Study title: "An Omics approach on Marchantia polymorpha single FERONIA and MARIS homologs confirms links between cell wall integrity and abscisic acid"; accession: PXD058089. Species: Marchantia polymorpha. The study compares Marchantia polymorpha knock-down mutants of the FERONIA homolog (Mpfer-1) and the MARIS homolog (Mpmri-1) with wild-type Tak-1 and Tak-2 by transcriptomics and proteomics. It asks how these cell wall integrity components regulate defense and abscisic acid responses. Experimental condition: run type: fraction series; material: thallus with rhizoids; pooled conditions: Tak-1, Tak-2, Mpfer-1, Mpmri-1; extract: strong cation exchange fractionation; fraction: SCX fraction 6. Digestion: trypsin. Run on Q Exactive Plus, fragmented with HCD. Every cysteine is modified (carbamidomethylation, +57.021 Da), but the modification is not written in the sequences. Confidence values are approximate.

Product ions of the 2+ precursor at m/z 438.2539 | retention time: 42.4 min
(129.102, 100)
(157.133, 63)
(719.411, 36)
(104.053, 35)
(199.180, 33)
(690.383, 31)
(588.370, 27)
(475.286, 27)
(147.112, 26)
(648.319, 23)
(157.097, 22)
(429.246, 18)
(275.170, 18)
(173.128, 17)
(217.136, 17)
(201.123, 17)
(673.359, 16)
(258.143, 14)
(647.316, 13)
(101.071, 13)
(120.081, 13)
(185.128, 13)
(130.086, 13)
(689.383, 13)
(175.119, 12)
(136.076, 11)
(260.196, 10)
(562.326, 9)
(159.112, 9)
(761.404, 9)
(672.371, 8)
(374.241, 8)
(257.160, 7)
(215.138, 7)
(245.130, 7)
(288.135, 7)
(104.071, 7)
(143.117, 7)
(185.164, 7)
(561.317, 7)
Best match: GVMLTVQK - 99%
Modifications: none
Chemical formula: C38H70N10O11S
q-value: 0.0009
Order not shown by the fragments: G1-V2
Annotation:
101.071	Imm-Q
104.053	Imm-M
129.102	a2
130.086	y1-NH3
147.112	y1
157.097	b2
173.128	internal TV-CO
201.123	internal TV
215.138	internal LT
217.136	internal ML-CO
245.130	internal ML
257.160	y2-H2O
258.143	y2-NH3
275.170	y2
288.135	b3
374.241	y3
429.246	precursor-H2O^2+
475.286	y4
588.370	y5
719.411	y6